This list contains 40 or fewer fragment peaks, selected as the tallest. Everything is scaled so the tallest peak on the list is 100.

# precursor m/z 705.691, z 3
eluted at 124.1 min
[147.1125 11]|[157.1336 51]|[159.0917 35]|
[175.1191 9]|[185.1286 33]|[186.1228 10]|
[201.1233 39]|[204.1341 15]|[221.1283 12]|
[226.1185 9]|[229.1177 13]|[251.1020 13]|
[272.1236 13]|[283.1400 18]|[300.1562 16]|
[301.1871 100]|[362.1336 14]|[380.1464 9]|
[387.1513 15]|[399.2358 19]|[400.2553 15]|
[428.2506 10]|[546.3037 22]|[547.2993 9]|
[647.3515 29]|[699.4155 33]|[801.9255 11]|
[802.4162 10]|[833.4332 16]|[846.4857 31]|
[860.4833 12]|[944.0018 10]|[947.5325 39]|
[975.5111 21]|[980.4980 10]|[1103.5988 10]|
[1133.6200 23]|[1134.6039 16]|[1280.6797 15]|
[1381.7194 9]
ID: LADGVDYTFWTFGGK(cam)VPGK (prob. 70%)
Annotation: 147.1125 = y1 | 157.1336 = a2 | 159.0917 = immonium W | 185.1286 = b2 | 186.1228 = y2-H2O | 204.1341 = y2 | 272.1236 = int. DGV | 300.1562 = b3 | 301.1871 = y3 | 362.1336 = int. DYT-H2O | 380.1464 = int. DYT | 387.1513 = int. DGVD | 399.2358 = int. GGK(cam)V | 400.2553 = y4 | 699.4155 = y7 | 846.4857 = y8 | 947.5325 = y9 | 1133.6200 = y10 | 1280.6797 = y11 | 1381.7194 = y12

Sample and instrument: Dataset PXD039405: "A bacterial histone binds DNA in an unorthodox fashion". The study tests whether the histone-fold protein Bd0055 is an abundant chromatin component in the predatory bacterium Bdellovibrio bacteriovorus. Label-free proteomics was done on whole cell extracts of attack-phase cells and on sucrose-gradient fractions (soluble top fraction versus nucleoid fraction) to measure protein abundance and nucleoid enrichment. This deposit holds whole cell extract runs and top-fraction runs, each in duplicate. Recorded for this sample: organism: Bdellovibrio bacteriovorus; material: cells; extract: whole cell extract; method: Q Exactive, HCD, 120 min gradient. The peptides result from digestion with trypsin. The data were collected using HCD fragmentation.